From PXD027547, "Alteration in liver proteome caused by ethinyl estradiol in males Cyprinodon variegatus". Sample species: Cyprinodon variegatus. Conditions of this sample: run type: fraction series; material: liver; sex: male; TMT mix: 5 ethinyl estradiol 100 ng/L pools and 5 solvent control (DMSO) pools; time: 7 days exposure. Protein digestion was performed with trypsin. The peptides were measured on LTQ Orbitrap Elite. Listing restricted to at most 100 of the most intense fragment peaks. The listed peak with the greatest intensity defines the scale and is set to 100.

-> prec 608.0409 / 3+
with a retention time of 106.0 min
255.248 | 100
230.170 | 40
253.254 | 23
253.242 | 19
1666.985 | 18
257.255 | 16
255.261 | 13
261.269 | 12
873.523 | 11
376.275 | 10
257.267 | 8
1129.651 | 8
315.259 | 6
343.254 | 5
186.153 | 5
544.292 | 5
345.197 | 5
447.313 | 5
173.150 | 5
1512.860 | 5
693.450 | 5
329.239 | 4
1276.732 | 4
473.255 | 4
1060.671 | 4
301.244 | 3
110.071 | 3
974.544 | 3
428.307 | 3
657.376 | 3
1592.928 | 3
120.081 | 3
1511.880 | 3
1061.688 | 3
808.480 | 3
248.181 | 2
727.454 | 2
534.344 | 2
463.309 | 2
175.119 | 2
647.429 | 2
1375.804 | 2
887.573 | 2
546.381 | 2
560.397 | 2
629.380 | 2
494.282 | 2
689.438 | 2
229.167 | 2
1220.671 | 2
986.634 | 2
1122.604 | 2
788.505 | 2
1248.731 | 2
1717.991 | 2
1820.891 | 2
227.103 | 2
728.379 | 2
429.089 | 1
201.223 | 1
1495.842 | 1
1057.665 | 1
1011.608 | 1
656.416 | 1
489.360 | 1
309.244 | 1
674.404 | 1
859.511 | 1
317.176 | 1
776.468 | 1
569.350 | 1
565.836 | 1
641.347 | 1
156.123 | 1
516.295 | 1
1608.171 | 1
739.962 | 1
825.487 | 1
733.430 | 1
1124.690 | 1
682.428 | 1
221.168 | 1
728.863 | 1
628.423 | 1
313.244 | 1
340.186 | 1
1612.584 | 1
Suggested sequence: [TMT6plex]-DQAIK[TMT6plex]DFVAK[TMT6plex] - 0.90
PTMs: a TMT 6/10/11-plex tag on the N-terminus, a TMT 6/10/11-plex tag on K5 and a TMT 6/10/11-plex tag on K10
Share of listed intensity explained: 21%
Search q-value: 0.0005
Observed mass: 1821.101 Da
Residues the ladder does not order: none
Peak labels: 120.081 = imm F; 230.170 = cleaved tag; 345.197 = b_1; 376.275 = y_1; 447.313 = y_2; 473.255 = b_2; 516.295 = a_3; 544.292 = b_3; 546.381 = y_3; 629.380 = a_4; 657.376 = b_4; 693.450 = y_4; 808.480 = y_5; 1248.731 = a_7; 1276.732 = b_7; 1375.804 = b_8